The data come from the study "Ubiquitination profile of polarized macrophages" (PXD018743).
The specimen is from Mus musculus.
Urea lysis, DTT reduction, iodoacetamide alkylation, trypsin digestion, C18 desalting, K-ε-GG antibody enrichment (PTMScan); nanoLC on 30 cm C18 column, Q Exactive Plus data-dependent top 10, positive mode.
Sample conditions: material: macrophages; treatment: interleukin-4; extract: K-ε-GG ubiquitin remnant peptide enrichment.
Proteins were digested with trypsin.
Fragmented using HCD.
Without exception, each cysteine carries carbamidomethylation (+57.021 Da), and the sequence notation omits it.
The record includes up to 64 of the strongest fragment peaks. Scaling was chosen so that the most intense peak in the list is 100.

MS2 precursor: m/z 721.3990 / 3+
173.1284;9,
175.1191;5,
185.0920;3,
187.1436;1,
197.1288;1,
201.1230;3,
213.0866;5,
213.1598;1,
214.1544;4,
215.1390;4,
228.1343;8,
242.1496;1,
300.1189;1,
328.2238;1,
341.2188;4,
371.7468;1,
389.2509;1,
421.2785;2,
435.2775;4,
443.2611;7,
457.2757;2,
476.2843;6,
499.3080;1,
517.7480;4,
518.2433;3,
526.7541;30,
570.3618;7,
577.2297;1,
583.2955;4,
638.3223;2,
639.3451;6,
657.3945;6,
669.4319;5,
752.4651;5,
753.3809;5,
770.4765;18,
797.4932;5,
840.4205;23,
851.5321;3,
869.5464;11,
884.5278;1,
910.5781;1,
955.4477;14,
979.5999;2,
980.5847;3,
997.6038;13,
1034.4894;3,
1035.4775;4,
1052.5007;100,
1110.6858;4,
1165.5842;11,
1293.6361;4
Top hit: SLK(+114.04)TLLVQLPDSNYSTLR, near certain, 99%
PTMs: a diglycine remnant of ubiquitin on K3; Elemental formula: C95H160N26O31; Calculated mass: 2161.1743 Da; Precursor error: +0.4 ppm; Explained intensity: 94%; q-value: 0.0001; From protein: GEM-interacting protein (Gmip, Q6PGG2); Residues: 669-686
Explained peaks: [(175.1191, "y1"), (389.2509, "y3"), (476.2843, "y4"), (639.3451, "y5"), (840.4205, "y7"), (955.4477, "y8"), (1052.5007, "y9"), (526.7541, "y9^2"), (1165.5842, "y10"), (583.2955, "y10^2"), (1293.6361, "y11"), (201.1230, "b2"), (443.2611, "b3"), (657.3945, "b5"), (770.4765, "b6"), (869.5464, "b7"), (435.2775, "b7^2"), (997.6038, "b8"), (499.3080, "b8^2"), (1110.6858, "b9"), (1034.4894, "y9-18"), (1035.4775, "y9-17"), (517.7480, "y9-18^2"), (518.2433, "y9-17^2"), (638.3223, "y11-18^2"), (752.4651, "b6-18"), (851.5321, "b7-18"), (979.5999, "b8-18"), (980.5847, "b8-17"), (173.1284, "a2"), (185.0920, "PD-28 internal"), (187.1436, "TL-28 internal"), (197.1288, "TL-18 internal"), (213.0866, "PD internal"), (213.1598, "LV internal"), (214.1544, "QL-28 internal"), (215.1390, "TL internal"), (228.1343, "VQ internal"), (242.1496, "QL internal"), (300.1189, "PDS internal"), (328.2238, "TLL internal"), (341.2188, "LVQ internal"), (457.2757, "LK(+114.04)T internal"), (570.3618, "LK(+114.04)TL internal")]